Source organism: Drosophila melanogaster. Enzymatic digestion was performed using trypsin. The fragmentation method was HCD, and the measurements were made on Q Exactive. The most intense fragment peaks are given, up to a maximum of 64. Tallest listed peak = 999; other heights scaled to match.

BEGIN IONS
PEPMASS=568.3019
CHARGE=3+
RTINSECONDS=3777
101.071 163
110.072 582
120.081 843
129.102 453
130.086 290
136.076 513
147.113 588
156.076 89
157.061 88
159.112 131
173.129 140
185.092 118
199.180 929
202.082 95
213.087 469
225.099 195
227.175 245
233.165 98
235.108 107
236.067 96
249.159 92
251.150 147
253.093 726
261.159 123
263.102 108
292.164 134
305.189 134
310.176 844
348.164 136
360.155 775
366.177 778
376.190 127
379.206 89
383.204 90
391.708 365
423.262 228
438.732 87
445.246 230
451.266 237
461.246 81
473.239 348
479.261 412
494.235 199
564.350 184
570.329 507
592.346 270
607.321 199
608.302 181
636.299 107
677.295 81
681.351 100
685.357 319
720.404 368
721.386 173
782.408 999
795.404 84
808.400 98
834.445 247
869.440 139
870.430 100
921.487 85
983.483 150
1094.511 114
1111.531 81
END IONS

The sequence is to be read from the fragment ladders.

The neutral mass is 1701.884 Da for the 3+ precursor at m/z 568.3019.

From the C-terminus, the y series, with water plus one proton (19.018) as its origin:
y1 147.113: +128.095 = K
y2 310.176: +163.063 = Y
y3 423.262: +113.086 = L/I
y4 570.329: +147.067 = F
y5 685.357: +115.028 = D
y6 782.408: +97.051 = P
y7 869.440: +87.032 = S
y8 983.483: +114.043 = N
From the last y ion to the whole peptide (MH+): 719.41 = an unresolved gap

b fragments, read from the N-terminus, starting with one proton (1.007):
b2 227.175: +226.168 = possibly L/I + L/I
b4 479.261: +252.086 = a gap that may be D + H (this step gives no order)
b5 592.346: +113.085 = L/I
b6 720.404: +128.058 = Q
b7 834.445: +114.041 = N
b8 921.487: +87.042 = S

Putting the steps together: [226.168 Da][252.086 Da]LQNSPDFLYK. This is not a full sequence. L stands for leucine or isoleucine, which have the same mass.

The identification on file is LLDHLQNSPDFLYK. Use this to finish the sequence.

Gap 226.168 -> LL (226.168)
Gap 252.086 -> DH (252.086)
Total: 1701.873 Da calculated, 1701.884 Da from the precursor.

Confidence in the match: fairly confident
Explained peaks: 782.408: y6, 199.180: a2, 310.176: y2, 120.081: Imm-F, 366.177: internal LDH, 360.155: internal PDF, 253.093: internal DH, 147.113: y1, 110.072: Imm-H, 136.076: Imm-Y, 570.329: y4, 213.087: internal PD, 129.102: y1-H2O, 479.261: b4, 720.404: b6, 391.708: y6²⁺, 473.239: internal PDFL, 685.357: y5, 130.086: y1-NH3, 592.346: b5, 834.445: b7, 227.175: b2, 451.266: a4, 423.262: y3, 494.235: internal DHLQ, 225.099: internal DH-CO, 564.350: a5, 101.071: Imm-Q, 983.483: y8, 251.150: internal HL, 869.440: y7, 292.164: y2-H2O, 261.159: internal FL, 185.092: internal SP, 1094.511: y9-NH3, 263.102: internal DF, 636.299: internal PDFLY, 235.108: internal DF-CO, 681.351: y11²⁺, 233.165: internal FL-CO, 202.082: internal NS, 379.206: internal HLQ, 921.487: b8, 795.404: y13²⁺, 461.246: b8²⁺